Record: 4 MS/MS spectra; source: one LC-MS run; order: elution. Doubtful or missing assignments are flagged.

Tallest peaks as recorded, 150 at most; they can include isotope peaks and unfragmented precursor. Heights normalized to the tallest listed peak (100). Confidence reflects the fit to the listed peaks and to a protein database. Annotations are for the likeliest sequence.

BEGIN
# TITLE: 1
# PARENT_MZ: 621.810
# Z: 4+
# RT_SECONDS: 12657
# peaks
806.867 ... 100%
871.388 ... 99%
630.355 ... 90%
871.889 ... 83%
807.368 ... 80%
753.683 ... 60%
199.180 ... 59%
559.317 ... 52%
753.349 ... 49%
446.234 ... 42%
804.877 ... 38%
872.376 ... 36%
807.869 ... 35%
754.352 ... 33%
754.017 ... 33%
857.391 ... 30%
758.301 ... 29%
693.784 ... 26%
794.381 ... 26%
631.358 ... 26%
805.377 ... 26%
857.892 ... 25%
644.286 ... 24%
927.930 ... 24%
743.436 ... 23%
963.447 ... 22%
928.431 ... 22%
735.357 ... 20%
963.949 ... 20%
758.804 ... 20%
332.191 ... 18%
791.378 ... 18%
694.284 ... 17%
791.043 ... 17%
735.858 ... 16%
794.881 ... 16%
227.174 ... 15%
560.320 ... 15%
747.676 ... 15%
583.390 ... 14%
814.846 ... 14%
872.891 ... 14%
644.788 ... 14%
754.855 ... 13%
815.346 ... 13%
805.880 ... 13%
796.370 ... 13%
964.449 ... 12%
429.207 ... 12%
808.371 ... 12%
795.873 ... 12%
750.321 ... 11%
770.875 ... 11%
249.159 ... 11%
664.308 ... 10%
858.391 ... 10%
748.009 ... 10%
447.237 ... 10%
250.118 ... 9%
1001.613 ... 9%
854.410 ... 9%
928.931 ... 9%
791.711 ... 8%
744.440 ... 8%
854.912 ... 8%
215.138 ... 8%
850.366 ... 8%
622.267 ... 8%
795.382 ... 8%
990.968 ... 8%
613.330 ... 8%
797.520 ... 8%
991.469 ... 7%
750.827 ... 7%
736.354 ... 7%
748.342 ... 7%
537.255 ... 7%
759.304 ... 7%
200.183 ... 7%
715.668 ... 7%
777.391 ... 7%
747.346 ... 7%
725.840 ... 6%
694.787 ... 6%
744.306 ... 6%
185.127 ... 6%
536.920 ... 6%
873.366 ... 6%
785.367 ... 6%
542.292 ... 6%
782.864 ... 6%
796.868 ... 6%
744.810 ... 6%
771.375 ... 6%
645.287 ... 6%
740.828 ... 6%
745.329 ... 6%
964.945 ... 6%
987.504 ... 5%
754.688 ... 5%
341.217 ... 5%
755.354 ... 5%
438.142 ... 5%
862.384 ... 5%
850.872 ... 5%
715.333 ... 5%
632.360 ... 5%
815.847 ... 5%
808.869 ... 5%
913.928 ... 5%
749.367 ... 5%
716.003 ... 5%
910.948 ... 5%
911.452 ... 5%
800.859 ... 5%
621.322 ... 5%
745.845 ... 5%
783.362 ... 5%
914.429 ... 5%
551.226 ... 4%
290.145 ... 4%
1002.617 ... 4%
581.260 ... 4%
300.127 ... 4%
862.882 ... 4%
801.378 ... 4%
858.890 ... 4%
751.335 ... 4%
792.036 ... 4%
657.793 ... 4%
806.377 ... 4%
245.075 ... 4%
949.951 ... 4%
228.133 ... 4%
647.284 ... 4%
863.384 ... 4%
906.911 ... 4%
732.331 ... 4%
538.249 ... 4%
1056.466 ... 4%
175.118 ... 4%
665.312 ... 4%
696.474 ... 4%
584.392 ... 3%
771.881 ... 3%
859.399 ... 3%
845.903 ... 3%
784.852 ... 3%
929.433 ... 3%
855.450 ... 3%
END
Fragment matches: a(2) = 199.18, a(2) iso1 = 200.18, b(2) = 227.17, internal-NGQ = 300.13, y(3) = 332.19, b(3) = 341.22, y(4)-NH3 = 429.21, internal-NYC[Carbamidomethyl] = 438.14, y(4) = 446.23, y(4) iso1 = 447.24, y(5)-NH3 = 542.29, internal-INYC[Carbamidomethyl] = 551.23, y(5) = 559.32, y(5) iso1 = 560.32, y(6)-NH3 = 613.33, y(6) = 630.36, y(6) iso1 = 631.36, y(6) iso2 = 632.36, b(5)-NH3 = 647.28, b(5) = 664.31, b(5) iso1 = 665.31, y(14)++ = 725.84, y(7) = 743.44, y(7) iso1 = 744.44, y(15)-NH3++ = 745.85, b(6) = 777.39, y(16)-H2O++ = 795.87, y(16)-NH3++ = 796.37, y(16)-NH3++ iso1 = 796.87, y(16)++ = 804.88, y(16)++ iso1 = 805.38, y(16)++ iso2 = 805.88, y(16)++ iso3 = 806.38, y(17)-NH3++ = 845.90, y(17)++ = 854.41, y(17)++ iso1 = 854.91, y(18)++ = 910.95, y(18)++ iso1 = 911.45, y(19)++ = 990.97, y(19)++ iso1 = 991.47
Candidate: LINYC[Carbamidomethyl]LVTGGTGPLDELAINGQK, carrying a potassium ion in place of a proton (+37.956 Da) at an undetermined site, probability 90%

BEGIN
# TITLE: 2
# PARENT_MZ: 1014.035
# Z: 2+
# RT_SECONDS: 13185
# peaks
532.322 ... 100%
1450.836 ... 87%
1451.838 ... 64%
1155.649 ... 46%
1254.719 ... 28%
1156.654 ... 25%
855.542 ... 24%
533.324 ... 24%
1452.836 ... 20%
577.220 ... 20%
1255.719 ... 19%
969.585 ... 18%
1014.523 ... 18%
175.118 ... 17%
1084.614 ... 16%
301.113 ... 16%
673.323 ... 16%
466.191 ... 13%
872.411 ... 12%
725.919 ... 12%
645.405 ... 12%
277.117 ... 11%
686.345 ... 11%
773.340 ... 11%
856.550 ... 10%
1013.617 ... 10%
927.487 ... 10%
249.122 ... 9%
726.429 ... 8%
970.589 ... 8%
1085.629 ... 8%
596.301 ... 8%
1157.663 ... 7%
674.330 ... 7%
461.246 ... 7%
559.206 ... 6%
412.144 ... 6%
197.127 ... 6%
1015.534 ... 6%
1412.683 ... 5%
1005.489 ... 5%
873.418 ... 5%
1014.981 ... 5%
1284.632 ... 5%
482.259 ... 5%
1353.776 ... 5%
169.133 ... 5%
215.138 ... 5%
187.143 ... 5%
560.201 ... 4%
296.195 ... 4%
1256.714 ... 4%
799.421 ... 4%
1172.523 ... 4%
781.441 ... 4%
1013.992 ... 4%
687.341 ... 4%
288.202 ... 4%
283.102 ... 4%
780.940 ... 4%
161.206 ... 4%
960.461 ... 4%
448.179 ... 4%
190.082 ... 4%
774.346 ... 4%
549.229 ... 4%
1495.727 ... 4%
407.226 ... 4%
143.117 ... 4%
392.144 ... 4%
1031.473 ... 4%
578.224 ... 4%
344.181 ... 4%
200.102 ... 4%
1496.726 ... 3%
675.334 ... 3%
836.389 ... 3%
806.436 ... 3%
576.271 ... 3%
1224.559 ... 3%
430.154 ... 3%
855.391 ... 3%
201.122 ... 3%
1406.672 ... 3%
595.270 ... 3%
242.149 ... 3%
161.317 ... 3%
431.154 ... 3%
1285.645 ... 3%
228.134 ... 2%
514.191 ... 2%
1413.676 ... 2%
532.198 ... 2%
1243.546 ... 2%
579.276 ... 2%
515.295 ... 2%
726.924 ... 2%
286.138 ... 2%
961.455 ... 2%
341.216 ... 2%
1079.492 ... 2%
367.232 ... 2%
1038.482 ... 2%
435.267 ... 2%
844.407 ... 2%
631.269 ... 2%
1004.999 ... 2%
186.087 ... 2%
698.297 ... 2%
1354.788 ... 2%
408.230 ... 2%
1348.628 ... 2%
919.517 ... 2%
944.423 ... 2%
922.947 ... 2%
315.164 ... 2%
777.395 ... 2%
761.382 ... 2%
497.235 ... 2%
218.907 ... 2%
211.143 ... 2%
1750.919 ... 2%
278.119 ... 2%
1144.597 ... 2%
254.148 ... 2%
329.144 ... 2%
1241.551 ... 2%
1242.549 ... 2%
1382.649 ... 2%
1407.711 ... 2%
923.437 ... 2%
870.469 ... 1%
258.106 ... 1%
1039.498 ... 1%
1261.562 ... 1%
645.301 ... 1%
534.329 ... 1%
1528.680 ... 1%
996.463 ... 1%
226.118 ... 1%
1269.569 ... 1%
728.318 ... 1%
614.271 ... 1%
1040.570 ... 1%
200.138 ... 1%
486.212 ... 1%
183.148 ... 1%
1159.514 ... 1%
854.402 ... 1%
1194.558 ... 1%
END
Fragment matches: internal-PV-CO = 169.13, y(1) = 175.12, internal-PI-CO = 183.15, internal-GQ = 186.09, internal-PV = 197.13, internal-PI = 211.14, internal-QP = 226.12, a(2) = 249.12, b(2) = 277.12, b(2) iso1 = 278.12, internal-VAD = 286.14, y(2) = 288.20, internal-PVV = 296.20, internal-N[Deamidated]GQ = 301.11, internal-PVVA = 367.23, b(3) = 392.14, internal-EN[Deamidated]GQ = 430.15, y(3) = 435.27, internal-PVVAD = 482.26, y(4)-NH3 = 515.30, y(4) = 532.32, y(4) iso1 = 533.32, y(4) iso2 = 534.33, a(5) = 549.23, b(5)-H2O = 559.21, b(5)-NH3 = 560.20, b(5) = 577.22, b(5) iso1 = 578.22, internal-PVVADN = 596.30, y(5) = 645.41, y(13)++ = 725.92, b(7) = 773.34, b(7) iso1 = 774.35, y(14)-H2O++ = 780.94, y(14)-H2O++ iso1 = 781.44, b(8)-H2O = 854.40, b(8)-NH3 = 855.39, y(7) = 855.54, y(7) iso1 = 856.55, b(8) = 872.41, b(8) iso1 = 873.42, y(8) = 969.59, y(8) iso1 = 970.59, y(9) = 1084.61, y(10) = 1155.65, y(10) iso1 = 1156.65, y(10) iso2 = 1157.66, b(11) = 1172.52, y(11) = 1254.72, y(11) iso1 = 1255.72, y(11) iso2 = 1256.71, b(12) = 1269.57, y(12) = 1353.78, y(12) iso1 = 1354.79, b(13) = 1382.65, y(13) = 1450.84, y(13) iso1 = 1451.84, y(13) iso2 = 1452.84, b(14) = 1495.73, b(14) iso1 = 1496.73, y(16) = 1750.92
Candidate: FEN[Deamidated]GQPVVADNPIIPFIR, probability 95%
Mods: deamidation on N3; Chemical formula: C94H143N23O27; Monoisotopic mass: 2026.0524 Da

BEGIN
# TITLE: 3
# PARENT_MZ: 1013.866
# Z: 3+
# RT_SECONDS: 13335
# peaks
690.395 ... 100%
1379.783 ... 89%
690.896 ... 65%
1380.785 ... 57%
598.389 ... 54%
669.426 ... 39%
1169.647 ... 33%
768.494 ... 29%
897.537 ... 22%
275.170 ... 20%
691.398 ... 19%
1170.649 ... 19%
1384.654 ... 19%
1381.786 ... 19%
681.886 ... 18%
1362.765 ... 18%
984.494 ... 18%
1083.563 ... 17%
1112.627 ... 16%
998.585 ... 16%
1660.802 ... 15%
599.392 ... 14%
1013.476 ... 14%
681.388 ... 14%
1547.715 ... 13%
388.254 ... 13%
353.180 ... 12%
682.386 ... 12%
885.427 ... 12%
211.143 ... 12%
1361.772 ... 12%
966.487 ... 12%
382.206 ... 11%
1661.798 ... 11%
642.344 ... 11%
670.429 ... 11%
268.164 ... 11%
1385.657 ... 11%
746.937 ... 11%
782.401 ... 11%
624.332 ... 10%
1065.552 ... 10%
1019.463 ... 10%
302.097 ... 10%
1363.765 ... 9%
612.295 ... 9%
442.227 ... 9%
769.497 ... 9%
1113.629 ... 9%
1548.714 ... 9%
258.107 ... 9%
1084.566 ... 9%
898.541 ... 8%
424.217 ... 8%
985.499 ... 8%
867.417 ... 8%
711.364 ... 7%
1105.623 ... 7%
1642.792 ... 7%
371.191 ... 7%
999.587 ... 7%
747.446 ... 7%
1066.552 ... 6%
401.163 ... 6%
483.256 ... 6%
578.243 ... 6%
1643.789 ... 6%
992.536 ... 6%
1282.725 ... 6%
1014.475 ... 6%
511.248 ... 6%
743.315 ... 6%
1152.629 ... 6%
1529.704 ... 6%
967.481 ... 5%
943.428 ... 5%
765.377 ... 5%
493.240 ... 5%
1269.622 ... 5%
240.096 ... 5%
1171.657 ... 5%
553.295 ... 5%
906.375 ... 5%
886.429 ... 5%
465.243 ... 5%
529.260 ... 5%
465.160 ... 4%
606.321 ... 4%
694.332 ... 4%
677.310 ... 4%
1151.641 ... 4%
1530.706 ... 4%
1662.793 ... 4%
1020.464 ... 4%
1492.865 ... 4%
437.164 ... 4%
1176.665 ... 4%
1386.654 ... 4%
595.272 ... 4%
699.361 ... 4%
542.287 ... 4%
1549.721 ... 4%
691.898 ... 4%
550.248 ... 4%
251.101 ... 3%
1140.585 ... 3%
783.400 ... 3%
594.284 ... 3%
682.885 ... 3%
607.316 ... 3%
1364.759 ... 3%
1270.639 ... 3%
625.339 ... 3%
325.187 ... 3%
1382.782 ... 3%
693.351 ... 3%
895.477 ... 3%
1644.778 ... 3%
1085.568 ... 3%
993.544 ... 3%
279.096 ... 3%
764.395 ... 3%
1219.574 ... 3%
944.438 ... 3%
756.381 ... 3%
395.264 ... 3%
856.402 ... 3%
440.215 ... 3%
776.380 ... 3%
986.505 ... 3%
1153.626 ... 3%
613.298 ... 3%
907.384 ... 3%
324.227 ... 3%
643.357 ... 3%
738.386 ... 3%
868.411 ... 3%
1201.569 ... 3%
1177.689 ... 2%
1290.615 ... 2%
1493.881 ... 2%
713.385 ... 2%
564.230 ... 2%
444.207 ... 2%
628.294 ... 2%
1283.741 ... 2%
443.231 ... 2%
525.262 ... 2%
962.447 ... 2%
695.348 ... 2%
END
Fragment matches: no assignments
Candidate: unknown

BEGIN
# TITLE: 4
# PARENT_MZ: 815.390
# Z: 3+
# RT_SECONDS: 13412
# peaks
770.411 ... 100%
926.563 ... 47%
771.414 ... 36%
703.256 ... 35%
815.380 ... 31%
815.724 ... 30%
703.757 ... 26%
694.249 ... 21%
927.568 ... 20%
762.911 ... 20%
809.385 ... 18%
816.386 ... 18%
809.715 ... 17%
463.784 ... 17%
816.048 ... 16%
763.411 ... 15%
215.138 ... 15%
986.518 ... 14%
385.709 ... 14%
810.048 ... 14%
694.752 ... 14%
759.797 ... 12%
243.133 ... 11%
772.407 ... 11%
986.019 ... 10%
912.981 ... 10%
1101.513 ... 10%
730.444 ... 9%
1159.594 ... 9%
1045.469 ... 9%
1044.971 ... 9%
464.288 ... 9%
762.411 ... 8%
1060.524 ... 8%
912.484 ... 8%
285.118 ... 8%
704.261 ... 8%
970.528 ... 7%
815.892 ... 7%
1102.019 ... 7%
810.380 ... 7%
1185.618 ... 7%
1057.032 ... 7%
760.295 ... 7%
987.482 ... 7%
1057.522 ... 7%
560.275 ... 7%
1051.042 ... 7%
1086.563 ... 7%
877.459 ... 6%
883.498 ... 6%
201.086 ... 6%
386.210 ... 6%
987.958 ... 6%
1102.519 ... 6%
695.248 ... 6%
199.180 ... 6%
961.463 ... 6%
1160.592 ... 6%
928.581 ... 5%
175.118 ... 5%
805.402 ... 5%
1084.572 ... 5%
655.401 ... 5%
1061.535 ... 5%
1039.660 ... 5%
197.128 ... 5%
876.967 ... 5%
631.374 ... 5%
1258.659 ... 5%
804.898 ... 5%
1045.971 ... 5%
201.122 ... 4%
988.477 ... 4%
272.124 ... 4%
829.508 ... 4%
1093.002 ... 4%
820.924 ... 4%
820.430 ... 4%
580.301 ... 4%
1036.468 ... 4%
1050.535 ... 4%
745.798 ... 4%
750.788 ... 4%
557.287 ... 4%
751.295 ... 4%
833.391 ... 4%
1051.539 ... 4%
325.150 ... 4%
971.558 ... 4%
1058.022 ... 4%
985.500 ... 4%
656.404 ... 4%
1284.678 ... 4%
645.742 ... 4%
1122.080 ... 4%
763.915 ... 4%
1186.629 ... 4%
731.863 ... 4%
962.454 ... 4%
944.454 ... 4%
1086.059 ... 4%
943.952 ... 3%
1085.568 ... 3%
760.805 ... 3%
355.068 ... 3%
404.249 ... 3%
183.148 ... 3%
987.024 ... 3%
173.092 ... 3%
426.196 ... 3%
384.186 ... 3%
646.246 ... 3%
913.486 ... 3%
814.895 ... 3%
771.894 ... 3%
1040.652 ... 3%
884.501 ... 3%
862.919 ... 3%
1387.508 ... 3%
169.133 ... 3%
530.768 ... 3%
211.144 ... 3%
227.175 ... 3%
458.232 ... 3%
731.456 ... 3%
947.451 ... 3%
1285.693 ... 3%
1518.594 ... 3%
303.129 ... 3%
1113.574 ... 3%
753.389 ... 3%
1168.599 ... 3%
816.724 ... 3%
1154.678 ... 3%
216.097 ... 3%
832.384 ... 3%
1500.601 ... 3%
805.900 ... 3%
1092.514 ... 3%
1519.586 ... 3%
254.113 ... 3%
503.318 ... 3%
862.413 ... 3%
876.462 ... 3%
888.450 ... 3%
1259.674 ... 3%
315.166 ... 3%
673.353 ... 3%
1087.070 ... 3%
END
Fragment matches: a(2) = 215.14, b(2) = 243.13, internal-QVS = 315.17, y(4) = 404.25, y(9)++ = 463.78, y(9)++ iso1 = 464.29, y(5) = 503.32, y(6) = 631.37, y(7) = 730.44, y(15)++ = 804.90, y(15)++ iso1 = 805.40, y(15)++ iso2 = 805.90, parent-H2O+++ = 809.39, parent-H2O+++ iso1 = 809.72, parent-H2O+++ iso2 = 810.05, parent-H2O+++ iso3 = 810.38, y(8) = 829.51, y(16)++ = 862.41, y(16)++ iso1 = 862.92, y(9) = 926.56, y(9) iso1 = 927.57, y(17)++ = 943.95, y(17)++ iso1 = 944.45, y(19)-NH3++ = 1036.47, y(10) = 1039.66, y(19)++ = 1044.97, y(19)++ iso1 = 1045.47, y(19)++ iso2 = 1045.97, y(20)-H2O++ = 1092.51, y(20)-NH3++ = 1093.00, y(20)++ = 1101.51, y(20)++ iso1 = 1102.02, y(20)++ iso2 = 1102.52, y(11) = 1154.68, b(12)-H2O = 1387.51, b(13)-H2O = 1500.60, b(13) = 1518.59, b(13) iso1 = 1519.59
Candidate: ELLDSYDFPGDDIPVVQVSGLK with a potassium ion in place of a proton (+37.956 Da); the site is not settled, probability 90%

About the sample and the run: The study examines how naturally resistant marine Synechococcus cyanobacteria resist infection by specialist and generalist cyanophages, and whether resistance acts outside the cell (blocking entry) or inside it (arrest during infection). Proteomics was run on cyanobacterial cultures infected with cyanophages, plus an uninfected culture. Digest: trypsin. Measured on Q Exactive (HCD).